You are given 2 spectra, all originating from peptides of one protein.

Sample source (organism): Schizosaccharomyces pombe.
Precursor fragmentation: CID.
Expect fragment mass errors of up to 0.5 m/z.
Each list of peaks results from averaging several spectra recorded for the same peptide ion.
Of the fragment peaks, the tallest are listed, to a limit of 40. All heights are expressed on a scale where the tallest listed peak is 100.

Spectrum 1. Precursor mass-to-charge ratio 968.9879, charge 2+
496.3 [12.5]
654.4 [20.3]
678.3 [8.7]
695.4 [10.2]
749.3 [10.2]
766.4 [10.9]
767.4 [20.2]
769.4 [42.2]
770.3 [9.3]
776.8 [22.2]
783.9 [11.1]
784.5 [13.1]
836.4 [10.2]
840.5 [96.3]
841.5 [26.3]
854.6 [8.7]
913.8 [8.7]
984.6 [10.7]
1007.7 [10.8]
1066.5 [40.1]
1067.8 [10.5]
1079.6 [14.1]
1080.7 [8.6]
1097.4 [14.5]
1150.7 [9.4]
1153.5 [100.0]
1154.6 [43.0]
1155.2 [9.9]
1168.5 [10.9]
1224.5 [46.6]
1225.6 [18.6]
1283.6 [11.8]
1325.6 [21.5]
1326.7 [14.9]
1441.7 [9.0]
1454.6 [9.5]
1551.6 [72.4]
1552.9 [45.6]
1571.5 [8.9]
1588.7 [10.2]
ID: LASNPETASLLADSAFMAK
Certainty: almost certain, 99%
Runners-up: none close
Annotated peaks: 1153.5 [y(11)]; 840.5 [y(8)]; 1551.6 [y(15)]; 1224.5 [y(12)]; 1154.6 [y(11) iso1]; 769.4 [y(7)]; 1066.5 [y(10)]; 841.5 [y(8) iso1]; 1325.6 [y(13)]; 654.4 [y(6)]; 767.4 [b(8)-NH3]; 1225.6 [y(12) iso1]; 1326.7 [y(13) iso1]; 1097.4 [b(11)]; 1079.6 [b(11)-H2O]; 784.5 [b(8)]; 496.3 [y(4)]; 1283.6 [b(13)]; 766.4 [b(8)-H2O]; 1168.5 [b(12)]; 984.6 [b(10)]; 1588.7 [b(16)]; 695.4 [b(7)-H2O]; 1454.6 [y(14)]; 1150.7 [b(12)-H2O]; 770.3 [y(7) iso1]; 1441.7 [b(15)]; 1080.7 [b(11)-H2O iso1]

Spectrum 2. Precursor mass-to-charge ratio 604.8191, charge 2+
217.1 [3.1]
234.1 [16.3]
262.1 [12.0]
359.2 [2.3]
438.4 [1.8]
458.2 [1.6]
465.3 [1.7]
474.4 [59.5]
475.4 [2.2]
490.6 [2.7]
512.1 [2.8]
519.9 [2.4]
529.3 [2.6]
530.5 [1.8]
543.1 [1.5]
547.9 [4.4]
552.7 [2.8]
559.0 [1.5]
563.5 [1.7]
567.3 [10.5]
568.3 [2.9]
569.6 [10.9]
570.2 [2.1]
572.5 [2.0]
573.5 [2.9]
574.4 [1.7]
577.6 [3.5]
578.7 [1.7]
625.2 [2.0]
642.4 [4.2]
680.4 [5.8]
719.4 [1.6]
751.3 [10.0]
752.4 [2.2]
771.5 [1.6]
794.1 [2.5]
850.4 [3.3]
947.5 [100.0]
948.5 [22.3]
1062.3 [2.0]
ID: NFPVAIEQYK
Certainty: almost certain, 99%
Runners-up: none close
Annotated peaks: 947.5 [y(8)]; 474.4 [y(8)++]; 948.5 [y(8) iso1]; 234.1 [a(2)]; 262.1 [b(2)]; 567.3 [y(4)]; 751.3 [y(6)]; 680.4 [y(5)]; 547.9 [y(9)++]; 642.4 [b(6)]; 850.4 [y(7)]; 568.3 [y(4) iso1]; 529.3 [b(5)]; 359.2 [b(3)]; 752.4 [y(6) iso1]; 771.5 [b(7)]

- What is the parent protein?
  Heat shock protein sti1 homolog (sti1, Q9USI5).

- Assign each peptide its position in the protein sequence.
  LASNPETASLLADSAFMAK (146-164), NFPVAIEQYK (280-289).

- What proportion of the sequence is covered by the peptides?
  5% (29 of 591 residues).